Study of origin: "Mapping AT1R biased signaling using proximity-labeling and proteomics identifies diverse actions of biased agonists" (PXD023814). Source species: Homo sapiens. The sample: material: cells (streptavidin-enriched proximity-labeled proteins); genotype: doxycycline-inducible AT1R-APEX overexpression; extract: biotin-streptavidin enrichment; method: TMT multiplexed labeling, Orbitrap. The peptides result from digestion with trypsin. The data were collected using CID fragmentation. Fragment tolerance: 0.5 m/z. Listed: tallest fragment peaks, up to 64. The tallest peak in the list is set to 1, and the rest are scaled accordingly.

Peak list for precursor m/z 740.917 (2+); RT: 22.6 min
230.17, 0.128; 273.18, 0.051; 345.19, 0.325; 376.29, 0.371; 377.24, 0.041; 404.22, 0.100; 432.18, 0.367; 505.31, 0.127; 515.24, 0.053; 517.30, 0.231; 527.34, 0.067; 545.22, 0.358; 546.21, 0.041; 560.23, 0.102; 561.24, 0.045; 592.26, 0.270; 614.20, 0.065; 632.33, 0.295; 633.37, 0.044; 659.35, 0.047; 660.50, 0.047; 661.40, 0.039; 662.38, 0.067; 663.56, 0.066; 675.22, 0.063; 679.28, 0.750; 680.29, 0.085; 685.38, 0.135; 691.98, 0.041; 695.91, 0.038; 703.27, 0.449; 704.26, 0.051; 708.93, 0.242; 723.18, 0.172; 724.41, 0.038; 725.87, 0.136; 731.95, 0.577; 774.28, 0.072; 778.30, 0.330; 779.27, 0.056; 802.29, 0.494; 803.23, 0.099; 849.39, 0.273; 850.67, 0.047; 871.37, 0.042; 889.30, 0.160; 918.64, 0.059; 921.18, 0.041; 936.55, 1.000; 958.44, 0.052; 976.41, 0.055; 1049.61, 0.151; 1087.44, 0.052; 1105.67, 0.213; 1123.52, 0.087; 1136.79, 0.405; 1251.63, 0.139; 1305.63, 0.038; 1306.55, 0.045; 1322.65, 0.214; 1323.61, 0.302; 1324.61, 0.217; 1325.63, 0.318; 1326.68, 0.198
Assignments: 376.29 is y1+ +K[TMT6plex]; 505.31 is y2+ +E; 592.26 is y3+ +S; 679.28 is y4+ +S; 778.30 is y5+ +V; 849.39 is y6+ +A; 936.55 is y7+ +S; 1049.61 is y8+ +I; 1136.79 is y9+ +S; 345.19 is b1+ +[TMT6plex]-D; 432.18 is b2+ +S; 545.22 is b3+ +I; 632.33 is b4+ +S; 703.27 is b5+ +A; 802.29 is b6+ +V; 889.30 is b7+ +S; 976.41 is b8+ +S; 1105.67 is b9+ +E; 662.38 is y4-NH3+; 918.64 is y7-H2O+; 527.34 is b3-H2O+; 614.20 is b4-H2O+; 685.38 is b5-H2O+; 871.37 is b7-H2O+; 958.44 is b8-H2O+; 1087.44 is b9-H2O+; 404.22 is a2+; 517.30 is a3+; 731.95 is parent-H2O++; 377.24 is y1+ M+1; 546.21 is b3+ M+1; 633.37 is b4+ M+1; 680.29 is y4+ M+1; 704.26 is b5+ M+1; 779.27 is y5+ M+1; 803.23 is b6+ M+1
Potential peptides: {"[TMT6plex]-DSISAVSSEK[TMT6plex]": "99%"}
Elemental formula: C57[13C]8H111N13[15N]2O23 | Calculated mass: 1479.8186 Da | Backbone bonds with an ion: 9 of 9 | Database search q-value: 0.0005 | Protein match: Microtubule-associated protein 1B (MAP1B, P46821) | Observed mass: 1479.819 Da | Residues whose order the peaks leave open: none